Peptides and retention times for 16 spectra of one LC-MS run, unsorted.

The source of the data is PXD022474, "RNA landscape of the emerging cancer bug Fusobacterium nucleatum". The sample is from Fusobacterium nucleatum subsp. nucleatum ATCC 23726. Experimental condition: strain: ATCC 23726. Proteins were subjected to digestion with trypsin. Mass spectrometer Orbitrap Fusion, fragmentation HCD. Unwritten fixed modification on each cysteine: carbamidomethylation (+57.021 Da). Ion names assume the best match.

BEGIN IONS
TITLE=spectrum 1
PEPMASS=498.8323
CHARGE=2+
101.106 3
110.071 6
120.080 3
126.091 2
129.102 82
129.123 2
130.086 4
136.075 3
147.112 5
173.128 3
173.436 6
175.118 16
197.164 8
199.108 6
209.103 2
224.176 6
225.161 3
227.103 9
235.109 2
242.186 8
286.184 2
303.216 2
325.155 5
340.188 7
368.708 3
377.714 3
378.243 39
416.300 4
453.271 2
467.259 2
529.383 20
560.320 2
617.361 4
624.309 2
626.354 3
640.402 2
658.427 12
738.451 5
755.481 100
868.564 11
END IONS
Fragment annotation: a1 (101.106) | y1 (175.118) | int(PE-CO) (199.108) | b2-H2O (224.176) | b2-NH3 (225.161) | int(PE) (227.103) | b2 (242.186) | y2 (303.216) | int(LPE) (340.188) | y6++ (378.243) | y3 (416.300) | int(LPEL) (453.271) | y4 (529.383) | y5 (658.427) | y6-NH3 (738.451) | y6 (755.481) | y7 (868.564)
Ranked matches:
1. KLPELLKR 99%
Recorded at 22.6 min

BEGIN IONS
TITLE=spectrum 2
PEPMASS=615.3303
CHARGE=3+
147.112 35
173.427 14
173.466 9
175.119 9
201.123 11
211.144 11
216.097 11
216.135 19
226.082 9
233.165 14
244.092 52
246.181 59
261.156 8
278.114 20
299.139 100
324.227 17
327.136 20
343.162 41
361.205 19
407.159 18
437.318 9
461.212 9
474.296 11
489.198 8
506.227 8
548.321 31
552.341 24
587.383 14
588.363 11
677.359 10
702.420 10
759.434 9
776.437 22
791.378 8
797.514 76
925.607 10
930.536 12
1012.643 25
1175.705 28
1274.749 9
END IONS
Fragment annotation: y1 (147.112) | int(PL) (211.144) | int(NE-CO) (216.097) | int(SK) (216.135) | int(NE-H2O) (226.082) | int(NE) (244.092) | y2 (246.181) | int(YN) (278.114) | a2 (299.139) | int(PLL) (324.227) | b2 (327.136) | int(NEV) (343.162) | y3 (361.205) | int(YNE) (407.159) | y4 (474.296) | int(YNEV) (506.227) | int(PLLID) (552.341) | y5 (587.383) | y10++ (588.363) | y12++ (702.420) | y13++ (759.434) | y7 (797.514) | y8 (925.607) | y9 (1012.643) | y10 (1175.705) | y11 (1274.749)
Ranked matches:
1. YYNEVYSKPLLIDVK 90%
Recorded at 29.3 min

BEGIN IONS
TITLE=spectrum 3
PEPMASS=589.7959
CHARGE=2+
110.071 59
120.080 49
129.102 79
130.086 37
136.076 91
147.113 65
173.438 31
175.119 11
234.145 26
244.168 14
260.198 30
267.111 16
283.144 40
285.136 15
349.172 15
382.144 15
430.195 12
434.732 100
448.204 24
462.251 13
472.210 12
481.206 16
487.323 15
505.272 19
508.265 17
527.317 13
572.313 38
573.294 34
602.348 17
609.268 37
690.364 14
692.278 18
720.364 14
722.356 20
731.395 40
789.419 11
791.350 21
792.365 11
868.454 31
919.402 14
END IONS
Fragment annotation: H immonium (110.071) | F immonium (120.080) | y1-H2O (129.102) | y1-NH3 (130.086) | Y immonium (136.076) | y1 (147.113) | y4++ (244.168) | y2 (260.198) | int(HE) (267.111) | a2 (283.144) | int(FH) (285.136) | b3-H2O (430.195) | y7++ (434.732) | b3 (448.204) | int(HEDV) (481.206) | y4 (487.323) | y8++ (508.265) | y5 (602.348) | b5 (692.278) | y6 (731.395) | b6 (791.350) | y7 (868.454) | b7 (919.402)
Ranked matches:
1. YFHEDVQIK 99%
Recorded at 22.9 min

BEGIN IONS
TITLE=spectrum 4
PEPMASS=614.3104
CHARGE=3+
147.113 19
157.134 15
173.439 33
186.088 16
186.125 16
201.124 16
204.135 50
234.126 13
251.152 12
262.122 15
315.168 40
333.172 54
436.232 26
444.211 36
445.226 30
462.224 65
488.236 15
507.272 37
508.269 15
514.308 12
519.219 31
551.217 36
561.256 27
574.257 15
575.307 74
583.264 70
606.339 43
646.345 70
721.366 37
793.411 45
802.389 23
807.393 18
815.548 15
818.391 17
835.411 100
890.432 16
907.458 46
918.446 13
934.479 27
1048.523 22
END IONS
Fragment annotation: y1 (147.113) | b2 (186.088) | y2-H2O (186.125) | y2 (204.135) | int(NF-CO) (234.126) | int(LH) (251.152) | int(NF) (262.122) | y3-H2O (315.168) | b4 (436.232) | y4-H2O (444.211) | y8-H2O++ (445.226) | y4 (462.224) | b5 (507.272) | y5 (575.307) | b6 (606.339) | y6 (646.345) | b7 (721.366) | y7 (793.411) | b8-NH3 (818.391) | b8 (835.411) | y8-NH3 (890.432) | y8 (907.458) | b9 (934.479) | b10 (1048.523)
Ranked matches:
1. GQLHAVDNVNFAIEEGK 99%
Recorded at 26.7 min

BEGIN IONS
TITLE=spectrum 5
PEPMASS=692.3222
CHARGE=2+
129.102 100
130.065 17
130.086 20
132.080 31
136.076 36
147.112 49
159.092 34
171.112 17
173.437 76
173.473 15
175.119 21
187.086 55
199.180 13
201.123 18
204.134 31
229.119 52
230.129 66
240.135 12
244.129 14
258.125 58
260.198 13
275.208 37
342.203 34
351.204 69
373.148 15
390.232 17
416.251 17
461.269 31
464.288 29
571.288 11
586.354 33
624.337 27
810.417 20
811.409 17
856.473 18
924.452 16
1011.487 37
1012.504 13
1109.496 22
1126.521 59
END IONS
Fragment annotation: y1-H2O (129.102) | y1-NH3 (130.086) | Y immonium (136.076) | y1 (147.112) | W immonium (159.092) | a2 (230.129) | int(DK) (244.129) | b2 (258.125) | y2 (275.208) | b3 (373.148) | y3 (390.232) | y4 (461.269) | y5 (624.337) | y6 (810.417) | y7 (924.452) | y8 (1011.487) | y9-NH3 (1109.496) | y9 (1126.521)
Ranked matches:
1. AWDSNWYADKK 99%
Recorded at 25.6 min

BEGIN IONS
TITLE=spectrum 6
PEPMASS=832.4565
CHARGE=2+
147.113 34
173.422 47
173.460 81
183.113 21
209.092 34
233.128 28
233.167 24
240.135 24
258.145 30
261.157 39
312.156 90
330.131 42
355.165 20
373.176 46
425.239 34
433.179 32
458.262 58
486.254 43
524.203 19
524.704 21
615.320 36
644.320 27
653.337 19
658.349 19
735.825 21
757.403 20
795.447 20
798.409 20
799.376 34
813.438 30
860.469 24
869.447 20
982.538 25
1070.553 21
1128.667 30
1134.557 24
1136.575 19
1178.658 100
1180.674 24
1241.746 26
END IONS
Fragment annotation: y1 (147.113) | b2-H2O (240.135) | b2 (258.145) | y2 (261.157) | b3-H2O (355.165) | b3 (373.176) | b8-NH3++ (425.239) | a4 (458.262) | b4 (486.254) | b7 (795.447) | y6 (798.409) | y7 (869.447) | y8 (982.538) | y10 (1178.658)
Ranked matches:
1. KEDIPVLANYFLNK 99%
Recorded at 33.3 min

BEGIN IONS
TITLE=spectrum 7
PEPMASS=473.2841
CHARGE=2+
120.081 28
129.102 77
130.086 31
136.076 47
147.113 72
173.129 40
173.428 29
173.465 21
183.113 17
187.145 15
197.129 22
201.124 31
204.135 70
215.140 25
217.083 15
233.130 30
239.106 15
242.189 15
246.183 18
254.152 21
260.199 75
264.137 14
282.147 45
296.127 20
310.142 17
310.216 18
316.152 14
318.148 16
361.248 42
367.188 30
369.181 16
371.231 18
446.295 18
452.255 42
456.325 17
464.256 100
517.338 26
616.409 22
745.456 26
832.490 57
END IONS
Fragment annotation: y1-H2O (129.102) | y1-NH3 (130.086) | y1 (147.113) | a2 (173.129) | b2-H2O (183.113) | b2 (201.124) | y4-NH3++ (215.140) | y2 (246.183) | int(SEV) (316.152) | int(VASL) (371.231) | y4 (446.295) | y5 (517.338) | y6 (616.409) | y7 (745.456) | y8 (832.490)
Ranked matches:
1. ISEVASLVK 99%
Recorded at 26.0 min

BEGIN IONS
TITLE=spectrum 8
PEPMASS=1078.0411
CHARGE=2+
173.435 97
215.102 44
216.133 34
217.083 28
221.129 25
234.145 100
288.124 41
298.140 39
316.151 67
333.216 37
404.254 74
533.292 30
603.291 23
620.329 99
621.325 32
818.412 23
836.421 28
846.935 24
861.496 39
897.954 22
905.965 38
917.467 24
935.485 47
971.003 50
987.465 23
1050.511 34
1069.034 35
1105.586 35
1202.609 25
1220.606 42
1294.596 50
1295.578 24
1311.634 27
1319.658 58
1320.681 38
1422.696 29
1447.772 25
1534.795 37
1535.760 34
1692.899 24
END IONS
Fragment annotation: b2 (215.102) | y2-H2O (216.133) | int(DT) (217.083) | y2 (234.145) | b3-H2O (298.140) | b3 (316.151) | y3 (333.216) | y4 (404.254) | y5 (533.292) | y6-NH3 (603.291) | y6 (620.329) | y15++ (818.412) | b8 (836.421) | y16++ (846.935) | y8 (861.496) | b9-H2O (917.467) | b9 (935.485) | y18++ (971.003) | b10 (1050.511) | parent-H2O++ (1069.034) | y10 (1105.586) | y11-H2O (1202.609) | y11 (1220.606) | b12 (1294.596) | y12 (1319.658) | b13 (1422.696) | y13 (1447.772) | y14 (1534.795) | b14 (1535.760) | y16 (1692.899)
Ranked matches:
1. VDTFGTSKVDEDKISEAVSK 99%
Recorded at 24.3 min

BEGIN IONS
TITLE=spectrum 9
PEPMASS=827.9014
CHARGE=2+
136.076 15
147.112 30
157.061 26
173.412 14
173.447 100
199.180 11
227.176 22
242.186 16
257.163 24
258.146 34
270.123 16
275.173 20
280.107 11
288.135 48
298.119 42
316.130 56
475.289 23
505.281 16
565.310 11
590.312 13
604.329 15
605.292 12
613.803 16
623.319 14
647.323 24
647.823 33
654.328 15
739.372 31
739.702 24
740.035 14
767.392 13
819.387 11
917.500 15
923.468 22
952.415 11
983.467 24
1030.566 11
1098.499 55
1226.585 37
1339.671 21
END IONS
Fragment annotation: Y immonium (136.076) | y1 (147.112) | int(LK) (242.186) | y2-H2O (257.163) | y2-NH3 (258.146) | y2 (275.173) | a2 (288.135) | b2-H2O (298.119) | b2 (316.130) | y4 (475.289) | y5 (604.329) | y10-NH3++ (605.292) | y10++ (613.803) | b5-H2O (654.328) | y6 (767.392) | parent-NH3++ (819.387) | y8 (983.467) | y9 (1098.499) | y10 (1226.585) | y11 (1339.671)
Ranked matches:
1. EWLKDSEYESLQK 99%
Recorded at 25.4 min

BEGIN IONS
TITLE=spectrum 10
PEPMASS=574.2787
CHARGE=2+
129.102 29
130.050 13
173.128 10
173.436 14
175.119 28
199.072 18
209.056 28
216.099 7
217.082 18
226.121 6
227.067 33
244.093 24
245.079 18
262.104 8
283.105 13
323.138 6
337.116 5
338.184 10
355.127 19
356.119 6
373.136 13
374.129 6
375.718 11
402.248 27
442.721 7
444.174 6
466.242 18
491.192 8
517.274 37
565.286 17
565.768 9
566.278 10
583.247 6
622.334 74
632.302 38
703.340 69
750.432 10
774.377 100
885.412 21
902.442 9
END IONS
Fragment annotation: y1 (175.119) | b3 (283.105) | y2 (338.184) | y6++ (375.718) | y3 (466.242) | parent-NH3++ (565.768) | b6 (583.247) | y5 (622.334) | y6 (750.432)
Ranked matches:
1. [-17.0265]-QGNDKGVQYR 99%
Recorded at 18.3 min

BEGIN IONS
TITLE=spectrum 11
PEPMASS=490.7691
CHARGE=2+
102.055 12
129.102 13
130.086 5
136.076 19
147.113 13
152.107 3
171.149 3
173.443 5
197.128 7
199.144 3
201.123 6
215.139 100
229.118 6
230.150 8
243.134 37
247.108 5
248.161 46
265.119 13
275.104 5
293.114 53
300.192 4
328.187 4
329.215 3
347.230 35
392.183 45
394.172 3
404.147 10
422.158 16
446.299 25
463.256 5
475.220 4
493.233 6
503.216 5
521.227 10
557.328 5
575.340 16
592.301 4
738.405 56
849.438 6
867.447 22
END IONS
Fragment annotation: E immonium (102.055) | y1-H2O (129.102) | y1-NH3 (130.086) | Y immonium (136.076) | y1 (147.113) | int(VV-CO) (171.149) | int(VV) (199.144) | int(VT) (201.123) | a2 (215.139) | int(EV) (229.118) | y2-H2O (230.150) | b2 (243.134) | y2 (248.161) | int(EY-CO) (265.119) | int(EY-H2O) (275.104) | int(EY) (293.114) | int(VVT) (300.192) | int(EVV) (328.187) | y3-H2O (329.215) | y3 (347.230) | int(YEV) (392.183) | int(EYE-H2O) (404.147) | int(EYE) (422.158) | y4 (446.299) | int(EYEV) (521.227) | y5-H2O (557.328) | y5 (575.340) | y6 (738.405) | y7-H2O (849.438) | y7 (867.447)
Ranked matches:
1. LEYEVVTK 99%
Recorded at 24.1 min

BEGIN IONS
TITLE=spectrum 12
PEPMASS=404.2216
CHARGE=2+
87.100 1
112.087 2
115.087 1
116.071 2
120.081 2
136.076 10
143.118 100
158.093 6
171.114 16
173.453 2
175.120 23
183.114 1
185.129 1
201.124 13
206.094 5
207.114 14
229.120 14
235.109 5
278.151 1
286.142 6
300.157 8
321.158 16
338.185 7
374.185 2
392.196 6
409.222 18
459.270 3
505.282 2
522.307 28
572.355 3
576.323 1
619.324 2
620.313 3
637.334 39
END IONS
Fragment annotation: R-NH3 immonium (112.087) | Y immonium (136.076) | a2 (143.118) | y1-NH3 (158.093) | b2 (171.114) | y1 (175.120) | int(LA) (185.129) | int(ID-CO) (201.124) | int(AY-CO) (207.114) | int(ID) (229.120) | int(AY) (235.109) | b3 (286.142) | int(DLA) (300.157) | y2-NH3 (321.158) | y2 (338.185) | y3-NH3 (392.196) | y3 (409.222) | y4-NH3 (505.282) | y4 (522.307) | y5-H2O (619.324) | y5-NH3 (620.313) | y5 (637.334)
Ranked matches:
1. GIDLAYR 98%
Recorded at 25.7 min

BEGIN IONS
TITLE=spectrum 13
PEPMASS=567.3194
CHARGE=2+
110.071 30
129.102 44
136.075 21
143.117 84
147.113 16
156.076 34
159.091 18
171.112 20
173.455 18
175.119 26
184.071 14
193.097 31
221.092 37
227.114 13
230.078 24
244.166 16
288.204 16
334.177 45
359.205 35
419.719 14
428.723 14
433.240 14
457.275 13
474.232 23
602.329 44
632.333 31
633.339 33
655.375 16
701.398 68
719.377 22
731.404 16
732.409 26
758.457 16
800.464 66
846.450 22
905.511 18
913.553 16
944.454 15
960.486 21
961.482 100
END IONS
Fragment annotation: Y immonium (136.075) | y1 (175.119) | a2 (193.097) | b2 (221.092) | b3 (334.177) | y3 (359.205) | b4 (433.240) | y8++ (457.275) | y4 (474.232) | y5 (602.329) | y6 (701.398) | y7 (800.464) | y8 (913.553)
Ranked matches:
1. GYIVVKDSPR 99%
Recorded at 21.3 min

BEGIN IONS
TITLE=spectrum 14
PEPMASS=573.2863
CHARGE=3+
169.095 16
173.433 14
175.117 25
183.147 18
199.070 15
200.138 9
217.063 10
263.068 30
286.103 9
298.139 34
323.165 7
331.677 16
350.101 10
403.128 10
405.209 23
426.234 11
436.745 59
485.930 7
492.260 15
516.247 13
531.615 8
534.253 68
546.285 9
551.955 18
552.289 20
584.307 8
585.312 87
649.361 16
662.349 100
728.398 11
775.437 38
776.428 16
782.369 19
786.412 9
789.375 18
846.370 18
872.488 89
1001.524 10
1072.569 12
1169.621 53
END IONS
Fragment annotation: int(PA) (169.095) | y1 (175.117) | b2-CH4SO (199.070) | int(AK) (200.138) | b2 (263.068) | b3-CH4SO (286.103) | int(PAE) (298.139) | y5-NH3++ (323.165) | y5++ (331.677) | b3 (350.101) | b4-H2O (403.128) | y3 (405.209) | int(KPAE) (426.234) | y7++ (436.745) | y13+++ (485.930) | y8-H2O++ (492.260) | y4-H2O (516.247) | y4 (534.253) | parent-CH4SO+++ (551.955) | parent-CH4SO+++ isotope (552.289) | y10++ (585.312) | y11++ (649.361) | y5 (662.349) | y13++ (728.398) | y6 (775.437) | b8-CH4SO (782.369) | b8 (846.370) | y7 (872.488) | y8 (1001.524) | y9 (1072.569) | y10 (1169.621)
Ranked matches:
1. M[+15.9949]DSAKPAEPLKETER 99%
Recorded at 17.5 min

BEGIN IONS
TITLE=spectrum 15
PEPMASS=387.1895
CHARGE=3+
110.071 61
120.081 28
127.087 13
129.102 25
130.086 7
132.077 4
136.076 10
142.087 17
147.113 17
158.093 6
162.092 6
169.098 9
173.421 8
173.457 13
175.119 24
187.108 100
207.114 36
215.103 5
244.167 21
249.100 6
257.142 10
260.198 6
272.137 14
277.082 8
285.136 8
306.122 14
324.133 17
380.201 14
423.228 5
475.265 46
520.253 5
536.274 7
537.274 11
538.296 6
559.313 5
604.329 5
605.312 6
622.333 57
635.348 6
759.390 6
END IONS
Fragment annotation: H immonium (110.071) | F immonium (120.081) | y1-NH3 (158.093) | y1 (175.119) | a2 (187.108) | b2 (215.103) | int(HF-CO) (257.142) | y2-NH3 (272.137) | int(HF) (285.136) | int(GEH-H2O) (306.122) | int(GEH) (324.133) | y6++ (380.201) | y4 (475.265) | y5-H2O (604.329) | y5-NH3 (605.312) | y5 (622.333) | y6 (759.390)
Ranked matches:
1. DVGEHFSVNR 95%
Recorded at 21.7 min

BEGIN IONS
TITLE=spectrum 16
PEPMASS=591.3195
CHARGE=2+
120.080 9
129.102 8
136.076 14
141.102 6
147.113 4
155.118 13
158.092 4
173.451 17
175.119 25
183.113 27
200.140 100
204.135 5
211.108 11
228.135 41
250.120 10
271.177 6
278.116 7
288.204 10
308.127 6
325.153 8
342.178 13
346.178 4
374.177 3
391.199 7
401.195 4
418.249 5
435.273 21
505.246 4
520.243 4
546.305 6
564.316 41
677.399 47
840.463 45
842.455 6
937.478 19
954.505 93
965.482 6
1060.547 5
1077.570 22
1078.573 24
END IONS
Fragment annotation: F immonium (120.080) | Y immonium (136.076) | y1-NH3 (158.092) | y1 (175.119) | a2 (200.140) | b2-NH3 (211.108) | b2 (228.135) | int(NY-CO) (250.120) | y2-NH3 (271.177) | int(NY) (278.116) | y2 (288.204) | b3-NH3 (325.153) | b3 (342.178) | int(LNY) (391.199) | y3-NH3 (418.249) | y3 (435.273) | b4 (505.246) | int(NYIE) (520.243) | y4-H2O (546.305) | y4 (564.316) | y5 (677.399) | y6 (840.463) | y7-NH3 (937.478) | y7 (954.505)
Ranked matches:
1. NLNYIEFLR 99%
Recorded at 33.9 min